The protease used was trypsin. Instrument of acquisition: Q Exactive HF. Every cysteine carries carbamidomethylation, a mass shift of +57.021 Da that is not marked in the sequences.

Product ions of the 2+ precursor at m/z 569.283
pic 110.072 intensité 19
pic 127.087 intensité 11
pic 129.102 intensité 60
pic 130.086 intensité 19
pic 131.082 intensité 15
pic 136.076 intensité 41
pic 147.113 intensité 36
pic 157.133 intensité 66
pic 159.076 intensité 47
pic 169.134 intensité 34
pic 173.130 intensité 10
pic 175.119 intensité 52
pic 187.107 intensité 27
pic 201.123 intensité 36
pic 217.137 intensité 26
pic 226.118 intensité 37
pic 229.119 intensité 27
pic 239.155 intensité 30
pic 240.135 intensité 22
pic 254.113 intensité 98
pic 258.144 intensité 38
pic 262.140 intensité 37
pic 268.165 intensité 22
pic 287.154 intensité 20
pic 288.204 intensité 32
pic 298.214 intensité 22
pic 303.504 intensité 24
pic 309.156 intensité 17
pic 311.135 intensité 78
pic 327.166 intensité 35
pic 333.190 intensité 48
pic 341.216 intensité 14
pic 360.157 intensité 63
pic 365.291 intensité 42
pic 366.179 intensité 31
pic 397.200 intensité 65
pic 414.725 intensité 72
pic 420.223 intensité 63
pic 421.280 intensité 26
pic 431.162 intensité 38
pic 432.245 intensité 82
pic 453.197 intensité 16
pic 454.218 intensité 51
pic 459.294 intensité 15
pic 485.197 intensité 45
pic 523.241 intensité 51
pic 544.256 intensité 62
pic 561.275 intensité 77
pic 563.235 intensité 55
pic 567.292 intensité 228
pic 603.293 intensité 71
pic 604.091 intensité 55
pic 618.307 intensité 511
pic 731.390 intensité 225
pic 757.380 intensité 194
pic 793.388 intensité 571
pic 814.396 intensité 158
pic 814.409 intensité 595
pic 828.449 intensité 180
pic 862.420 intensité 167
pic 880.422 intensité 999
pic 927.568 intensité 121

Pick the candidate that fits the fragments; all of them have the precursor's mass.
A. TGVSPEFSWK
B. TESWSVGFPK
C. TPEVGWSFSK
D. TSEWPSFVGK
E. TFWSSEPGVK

A, that is, TGVSPEFSWK. Count of matched b and y ions: 9 for A, 1 for B, 1 for C, 1 for D and 1 for E.

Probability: 0.99
Fragment annotation: 880.42 -> y7, 793.39 -> y6, 567.29 -> y4, 862.42 -> y7-H2O, 397.20 -> y6^2+, 420.22 -> y3, 129.10 -> y1-H2O, 333.19 -> y2, 159.08 -> b2, 258.14 -> b3, 147.11 -> y1, 327.17 -> b4-H2O, 240.14 -> b3-H2O, 130.09 -> y1-NH3, 131.08 -> a2